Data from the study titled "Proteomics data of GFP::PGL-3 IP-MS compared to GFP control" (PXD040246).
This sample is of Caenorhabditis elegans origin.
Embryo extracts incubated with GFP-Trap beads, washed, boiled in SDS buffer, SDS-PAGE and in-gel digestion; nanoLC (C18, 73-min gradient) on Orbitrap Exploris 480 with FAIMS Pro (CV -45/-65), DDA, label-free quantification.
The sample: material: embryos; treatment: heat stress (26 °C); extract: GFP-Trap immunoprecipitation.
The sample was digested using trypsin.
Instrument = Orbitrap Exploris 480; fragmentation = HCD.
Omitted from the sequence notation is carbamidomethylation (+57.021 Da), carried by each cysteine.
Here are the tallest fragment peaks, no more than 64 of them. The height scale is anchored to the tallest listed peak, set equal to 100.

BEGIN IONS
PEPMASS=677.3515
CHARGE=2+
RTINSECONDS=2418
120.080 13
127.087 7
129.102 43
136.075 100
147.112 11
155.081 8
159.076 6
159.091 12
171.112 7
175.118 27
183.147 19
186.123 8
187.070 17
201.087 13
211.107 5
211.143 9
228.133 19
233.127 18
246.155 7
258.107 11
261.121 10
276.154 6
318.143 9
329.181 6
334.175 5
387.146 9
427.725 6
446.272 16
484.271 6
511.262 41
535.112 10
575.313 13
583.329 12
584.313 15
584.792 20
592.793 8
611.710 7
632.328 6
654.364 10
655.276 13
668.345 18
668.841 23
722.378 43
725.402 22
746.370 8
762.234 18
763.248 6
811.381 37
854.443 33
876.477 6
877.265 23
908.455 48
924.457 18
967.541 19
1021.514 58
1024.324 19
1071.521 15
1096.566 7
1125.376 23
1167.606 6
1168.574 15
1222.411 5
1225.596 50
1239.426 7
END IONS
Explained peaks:
120.080: F immonium
136.075: Y immonium
159.091: W immonium
175.118: y1
186.123: b2
246.155: y2
318.143: internal GPY
446.272: y4
575.313: y5
584.792: y9++
668.345: parent-H2O++
668.841: parent-NH3++
722.378: y6
908.455: y7
1071.521: y8
1168.574: y9
1225.596: y10
Best candidate: KGPYWFETVAR (confidence 0.99)
PTMs: none
Calculated mass: 1352.6877 Da
Precursor mass error: +0.5 ppm
Explained intensity: 39%
Backbone bonds with an ion: 9 of 10
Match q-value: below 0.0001
Protein match: Acyl-CoA-binding domain-containing protein 6 (acbp-5, Q9XVJ0)
Residues: 70-80
Species: Caenorhabditis elegans
Order not fixed by the main ion series: T8-V9